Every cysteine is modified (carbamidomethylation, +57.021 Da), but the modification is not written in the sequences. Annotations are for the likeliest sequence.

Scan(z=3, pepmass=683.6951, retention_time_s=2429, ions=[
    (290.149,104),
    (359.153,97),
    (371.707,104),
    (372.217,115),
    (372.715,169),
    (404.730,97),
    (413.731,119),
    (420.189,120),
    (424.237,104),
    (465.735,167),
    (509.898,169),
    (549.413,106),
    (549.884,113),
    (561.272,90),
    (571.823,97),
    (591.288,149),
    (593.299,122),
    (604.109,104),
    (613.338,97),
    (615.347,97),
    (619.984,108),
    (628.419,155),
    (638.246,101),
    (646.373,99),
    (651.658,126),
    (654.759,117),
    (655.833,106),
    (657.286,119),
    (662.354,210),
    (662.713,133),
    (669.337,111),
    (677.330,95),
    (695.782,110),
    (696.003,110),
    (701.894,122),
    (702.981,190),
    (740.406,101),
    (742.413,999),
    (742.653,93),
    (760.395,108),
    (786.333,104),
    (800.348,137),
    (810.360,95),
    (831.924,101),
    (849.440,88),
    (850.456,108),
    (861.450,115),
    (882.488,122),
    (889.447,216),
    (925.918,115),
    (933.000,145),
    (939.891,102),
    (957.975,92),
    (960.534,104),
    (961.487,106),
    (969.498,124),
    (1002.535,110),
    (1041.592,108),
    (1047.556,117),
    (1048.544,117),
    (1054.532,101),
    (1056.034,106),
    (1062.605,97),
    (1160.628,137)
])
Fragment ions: y2 = 290.149, y6++ = 371.707, b11-H2O++ = 571.823, b6 = 677.330, y6 = 742.413, b8 = 861.450, y7 = 889.447, b9 = 960.534, y8 = 1002.535, b10 = 1047.556, b11 = 1160.628
Putative peptide: LVDDHPLAVSIM[+15.9949]PLIEDR, 90%
PTMs: oxidation on M12
Molecular formula: C90H149N23O29S
Calculated monoisotopic mass: 2048.0612 Da
Matched intensity: 26%
Bond coverage: 7 of 17
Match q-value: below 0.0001
Taxon: Caulobacter vibrioides
Measured neutral mass: 2048.063 Da

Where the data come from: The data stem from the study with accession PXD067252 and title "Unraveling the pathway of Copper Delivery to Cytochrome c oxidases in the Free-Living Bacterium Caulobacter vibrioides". Sampled organism(s): Caulobacter vibrioides NA1000. The sample: strain: NA1000; material: whole cells. The proteins were cleaved with trypsin. These spectra were measured on timsTOF Pro.